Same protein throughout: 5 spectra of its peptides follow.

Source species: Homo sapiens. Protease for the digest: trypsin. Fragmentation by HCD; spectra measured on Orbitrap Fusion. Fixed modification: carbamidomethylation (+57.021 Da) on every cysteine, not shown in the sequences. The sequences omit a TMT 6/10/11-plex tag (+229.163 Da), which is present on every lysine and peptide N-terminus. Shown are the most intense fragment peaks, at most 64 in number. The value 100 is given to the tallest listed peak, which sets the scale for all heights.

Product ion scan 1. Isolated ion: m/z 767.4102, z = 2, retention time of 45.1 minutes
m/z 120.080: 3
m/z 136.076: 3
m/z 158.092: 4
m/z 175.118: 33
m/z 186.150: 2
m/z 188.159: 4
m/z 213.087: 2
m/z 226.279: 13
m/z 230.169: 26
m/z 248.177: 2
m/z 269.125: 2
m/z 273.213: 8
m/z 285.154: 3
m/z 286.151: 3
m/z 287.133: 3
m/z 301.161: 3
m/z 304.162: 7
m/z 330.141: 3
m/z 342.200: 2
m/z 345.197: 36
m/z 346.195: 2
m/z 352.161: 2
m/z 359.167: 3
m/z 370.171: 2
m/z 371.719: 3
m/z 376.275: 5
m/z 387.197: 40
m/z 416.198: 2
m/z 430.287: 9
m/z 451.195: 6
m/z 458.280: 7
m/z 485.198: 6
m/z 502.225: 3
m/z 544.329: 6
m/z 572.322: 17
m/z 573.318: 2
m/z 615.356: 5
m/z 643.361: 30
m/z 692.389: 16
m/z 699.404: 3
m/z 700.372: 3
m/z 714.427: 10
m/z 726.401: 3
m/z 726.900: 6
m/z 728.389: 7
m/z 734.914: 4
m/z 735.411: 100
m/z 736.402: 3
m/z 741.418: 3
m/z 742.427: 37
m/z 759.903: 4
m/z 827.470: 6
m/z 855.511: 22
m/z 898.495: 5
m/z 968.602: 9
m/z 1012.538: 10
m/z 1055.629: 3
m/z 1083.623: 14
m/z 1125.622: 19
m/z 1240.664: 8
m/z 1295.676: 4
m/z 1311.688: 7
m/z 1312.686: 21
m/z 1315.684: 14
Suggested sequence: DINAVLIDM(ox)ER
Match confidence: high, 99%
Interpreted peaks: 175.12 y1; 304.16 y2; 451.20 y3; 345.20 b1; 458.28 b2; 572.32 b3; 643.36 b4; 742.43 b5; 855.51 b6; 968.60 b7; 1083.62 b8; 158.09 y1-NH3; 286.15 y2-H2O; 287.13 y2-NH3; 387.20 y3-CH4SO; 502.23 y4-CH4SO; 728.39 y6-CH4SO; 898.50 y8-CH4SO; 1012.54 y9-CH4SO; 1125.62 y10-CH4SO; 430.29 a2; 544.33 a3; 1055.63 a8; 735.41 p-CH4SO++; 285.15 int(NAV); 342.20 int(LID); 230.17 intact tag

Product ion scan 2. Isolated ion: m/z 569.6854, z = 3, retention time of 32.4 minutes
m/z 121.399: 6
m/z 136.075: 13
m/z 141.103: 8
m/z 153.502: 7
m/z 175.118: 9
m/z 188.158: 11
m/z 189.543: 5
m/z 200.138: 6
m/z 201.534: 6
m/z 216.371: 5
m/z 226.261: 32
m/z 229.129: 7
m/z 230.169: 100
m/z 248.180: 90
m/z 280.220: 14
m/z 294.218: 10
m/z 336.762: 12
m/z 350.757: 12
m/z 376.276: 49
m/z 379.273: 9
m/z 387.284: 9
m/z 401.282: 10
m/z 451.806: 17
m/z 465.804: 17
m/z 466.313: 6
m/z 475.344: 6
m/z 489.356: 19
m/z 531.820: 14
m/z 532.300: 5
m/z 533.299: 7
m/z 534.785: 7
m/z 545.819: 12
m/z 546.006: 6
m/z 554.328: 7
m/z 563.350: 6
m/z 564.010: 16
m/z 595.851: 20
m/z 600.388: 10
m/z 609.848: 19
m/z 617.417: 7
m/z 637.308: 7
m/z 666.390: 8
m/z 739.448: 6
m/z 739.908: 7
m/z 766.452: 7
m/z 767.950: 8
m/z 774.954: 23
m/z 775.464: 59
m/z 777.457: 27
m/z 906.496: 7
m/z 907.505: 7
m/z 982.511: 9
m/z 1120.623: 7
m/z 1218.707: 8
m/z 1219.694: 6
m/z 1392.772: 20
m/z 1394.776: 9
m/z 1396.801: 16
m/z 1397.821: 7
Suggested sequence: KLTECQLK
Match confidence: high, 99%
Interpreted peaks: 376.28 y1; 489.36 y2; 617.42 y3; 777.46 y4; 906.50 y5; 1120.62 y7; 294.22 b1++; 350.76 b2++; 401.28 b3++; 465.80 b4++; 545.82 b5++; 1218.71 b6; 609.85 b6++; 666.39 b7++; 600.39 y3-NH3; 564.01 p-NH3+++; 230.17 intact tag; 907.51 y5 isotope

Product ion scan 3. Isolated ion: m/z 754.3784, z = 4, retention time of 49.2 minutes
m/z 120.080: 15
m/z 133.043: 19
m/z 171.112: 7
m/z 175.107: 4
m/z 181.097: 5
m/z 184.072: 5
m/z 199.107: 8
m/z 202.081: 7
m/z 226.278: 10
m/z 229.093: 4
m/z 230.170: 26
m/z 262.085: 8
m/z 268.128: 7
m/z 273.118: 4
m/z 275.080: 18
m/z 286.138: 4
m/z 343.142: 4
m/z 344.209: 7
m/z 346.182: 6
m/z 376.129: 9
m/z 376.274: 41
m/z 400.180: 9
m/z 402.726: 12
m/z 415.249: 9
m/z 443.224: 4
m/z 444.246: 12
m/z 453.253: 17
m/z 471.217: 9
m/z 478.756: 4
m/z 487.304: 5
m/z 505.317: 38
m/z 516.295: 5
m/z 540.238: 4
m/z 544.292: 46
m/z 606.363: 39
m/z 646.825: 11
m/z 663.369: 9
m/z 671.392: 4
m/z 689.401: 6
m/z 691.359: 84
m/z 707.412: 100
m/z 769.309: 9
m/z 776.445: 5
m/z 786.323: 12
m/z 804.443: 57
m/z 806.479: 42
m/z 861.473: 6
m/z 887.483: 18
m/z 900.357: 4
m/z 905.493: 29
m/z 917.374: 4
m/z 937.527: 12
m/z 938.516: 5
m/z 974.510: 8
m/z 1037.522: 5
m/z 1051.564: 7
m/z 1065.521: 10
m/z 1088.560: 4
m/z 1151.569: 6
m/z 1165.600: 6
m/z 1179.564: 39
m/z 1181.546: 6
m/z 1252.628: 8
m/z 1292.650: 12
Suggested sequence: NAEFLTCNIPTSNASNNMVTTEK
Match confidence: high, 99%
Interpreted peaks: 376.27 y1; 505.32 y2; 606.36 y3; 707.41 y4; 806.48 y5; 937.53 y6; 1051.56 y7; 1165.60 y8; 1252.63 y9; 344.21 b1; 415.25 b2; 544.29 b3; 691.36 b4; 804.44 b5; 905.49 b6; 1065.52 b7; 1179.56 b8; 1292.65 b9; 487.30 y2-H2O; 689.40 y4-H2O; 887.48 b6-H2O; 516.30 a3; 663.37 a4; 776.45 a5; 1037.52 a7; 1151.57 a8; 171.11 int(PT-CO); 181.10 int(PT-H2O); 184.07 int(SN-H2O); 199.11 int(PT); 202.08 int(SN); 229.09 int(NN); 262.09 int(TC); 268.13 int(PTS-H2O); 273.12 int(SNA); 275.08 int(CN); 286.14 int(PTS); 376.13 int(TCN); 400.18 int(PTSN); 471.22 int(PTSNA); 120.08 immonium F; 133.04 immonium C(cam); 230.17 intact tag

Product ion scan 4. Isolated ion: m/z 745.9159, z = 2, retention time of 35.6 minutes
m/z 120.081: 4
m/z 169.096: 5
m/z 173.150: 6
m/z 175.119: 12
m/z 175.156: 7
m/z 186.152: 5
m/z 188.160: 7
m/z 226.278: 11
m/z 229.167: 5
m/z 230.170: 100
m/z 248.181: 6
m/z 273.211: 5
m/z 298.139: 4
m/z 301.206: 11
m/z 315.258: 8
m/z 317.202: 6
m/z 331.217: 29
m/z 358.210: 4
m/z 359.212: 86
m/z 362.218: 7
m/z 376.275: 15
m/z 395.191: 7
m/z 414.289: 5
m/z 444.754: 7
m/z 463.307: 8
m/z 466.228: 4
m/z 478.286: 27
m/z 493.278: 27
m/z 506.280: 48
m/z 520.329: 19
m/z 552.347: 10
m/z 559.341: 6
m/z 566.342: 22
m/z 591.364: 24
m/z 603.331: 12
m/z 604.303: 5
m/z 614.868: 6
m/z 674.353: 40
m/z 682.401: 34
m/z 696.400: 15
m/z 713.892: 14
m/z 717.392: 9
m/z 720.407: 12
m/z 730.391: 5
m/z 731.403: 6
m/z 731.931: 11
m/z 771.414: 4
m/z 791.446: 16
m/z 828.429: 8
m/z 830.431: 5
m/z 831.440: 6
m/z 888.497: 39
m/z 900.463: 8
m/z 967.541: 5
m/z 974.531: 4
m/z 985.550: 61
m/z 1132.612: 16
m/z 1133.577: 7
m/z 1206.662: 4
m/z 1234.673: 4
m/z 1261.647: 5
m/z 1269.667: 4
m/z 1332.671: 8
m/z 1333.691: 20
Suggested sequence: EFPPAEAGSK
Match confidence: high, 99%
Interpreted peaks: 376.28 y1; 463.31 y2; 520.33 y3; 591.36 y4; 720.41 y5; 791.45 y6; 888.50 y7; 444.75 y7++; 985.55 y8; 493.28 y8++; 1132.61 y9; 359.21 b1; 506.28 b2; 603.33 b3; 771.41 b5; 900.46 b6; 967.54 y8-H2O; 331.22 a1; 478.29 a2; 169.10 int(PA); 298.14 int(PAE); 395.19 int(PPAE); 466.23 int(PPAEA); 120.08 immonium F; 230.17 intact tag

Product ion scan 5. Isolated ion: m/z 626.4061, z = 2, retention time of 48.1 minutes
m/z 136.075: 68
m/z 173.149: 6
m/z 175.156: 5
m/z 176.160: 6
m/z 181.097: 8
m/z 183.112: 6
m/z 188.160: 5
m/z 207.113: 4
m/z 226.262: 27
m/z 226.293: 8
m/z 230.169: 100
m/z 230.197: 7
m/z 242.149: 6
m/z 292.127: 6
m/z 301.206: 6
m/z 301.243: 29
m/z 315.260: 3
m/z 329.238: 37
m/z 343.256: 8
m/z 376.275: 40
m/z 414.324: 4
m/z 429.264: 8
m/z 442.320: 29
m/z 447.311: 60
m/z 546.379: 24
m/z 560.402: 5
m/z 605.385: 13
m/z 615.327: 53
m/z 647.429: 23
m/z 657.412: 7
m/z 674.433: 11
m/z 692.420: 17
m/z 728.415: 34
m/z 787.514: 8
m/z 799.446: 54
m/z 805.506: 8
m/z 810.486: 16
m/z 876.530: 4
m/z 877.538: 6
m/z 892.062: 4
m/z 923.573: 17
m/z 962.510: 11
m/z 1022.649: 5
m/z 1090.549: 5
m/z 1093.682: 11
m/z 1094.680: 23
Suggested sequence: VLYSLAK
Match confidence: high, 99%
Interpreted peaks: 376.28 y1; 447.31 y2; 560.40 y3; 647.43 y4; 810.49 y5; 923.57 y6; 329.24 b1; 442.32 b2; 605.39 b3; 692.42 b4; 805.51 b5; 876.53 b6; 301.24 a1; 414.32 a2; 136.08 immonium Y; 230.17 intact tag

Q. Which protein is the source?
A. Double-stranded RNA-specific adenosine deaminase (ADAR, P55265).

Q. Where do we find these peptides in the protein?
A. VLYSLAK (175-181), DINAVLIDMER (329-339), NAEFLTCNIPTSNASNNMVTTEK (386-408), KLTECQLK (495-502), EFPPAEAGSK (545-554).

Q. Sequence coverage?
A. They cover 5% of the protein, 59 of its 1226 residues.